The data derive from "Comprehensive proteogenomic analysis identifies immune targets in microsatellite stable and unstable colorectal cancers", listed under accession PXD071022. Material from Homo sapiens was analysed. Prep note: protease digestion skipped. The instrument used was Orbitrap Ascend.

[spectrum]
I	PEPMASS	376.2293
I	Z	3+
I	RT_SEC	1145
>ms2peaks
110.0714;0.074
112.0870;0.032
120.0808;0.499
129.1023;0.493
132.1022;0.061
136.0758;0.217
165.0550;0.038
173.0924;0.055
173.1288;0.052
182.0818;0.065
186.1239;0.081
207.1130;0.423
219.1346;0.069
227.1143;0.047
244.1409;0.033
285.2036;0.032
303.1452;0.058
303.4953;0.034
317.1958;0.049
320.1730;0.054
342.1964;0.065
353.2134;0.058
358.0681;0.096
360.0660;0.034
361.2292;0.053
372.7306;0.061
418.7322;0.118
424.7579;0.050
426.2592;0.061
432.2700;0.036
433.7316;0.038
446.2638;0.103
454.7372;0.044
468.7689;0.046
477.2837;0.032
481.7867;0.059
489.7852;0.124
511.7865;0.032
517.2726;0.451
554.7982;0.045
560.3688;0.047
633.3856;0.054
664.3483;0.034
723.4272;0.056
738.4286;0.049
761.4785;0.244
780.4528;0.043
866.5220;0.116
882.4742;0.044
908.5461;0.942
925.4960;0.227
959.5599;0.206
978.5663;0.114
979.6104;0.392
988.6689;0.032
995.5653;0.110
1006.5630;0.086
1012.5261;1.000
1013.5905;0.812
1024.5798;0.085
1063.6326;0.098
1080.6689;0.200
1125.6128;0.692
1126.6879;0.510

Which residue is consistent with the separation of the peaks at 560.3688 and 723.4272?
The peaks are 163.0584 apart, matching tyrosine (Y) with residue mass 163.0633.

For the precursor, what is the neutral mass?
Result 1125.666 Da; calc: (m/z − 1.00728) × 3.

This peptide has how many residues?
It has 9 residues.

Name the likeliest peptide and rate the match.
1) FKRKYGKSL (99%)

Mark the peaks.
mz,ion
908.5461,b7
120.0808,imm F
979.6104,y8
136.0758,imm Y
489.7852,b8-NH3(2+)
978.5663,b8-NH3
446.2638,b7-NH3(2+)
219.1346,y2
426.2592,y7(2+)
132.1022,y1
481.7867,y8-NH3(2+)
353.2134,b5-H2O(2+)
723.4272,b5
560.3688,b4
780.4528,b6
432.2700,b3
112.0870,imm R-NH3
477.2837,internal KYGK

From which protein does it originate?
Annexin A2 (ANXA2, P07355), residues 307 to 315; it is shared, with other genes numbering 1.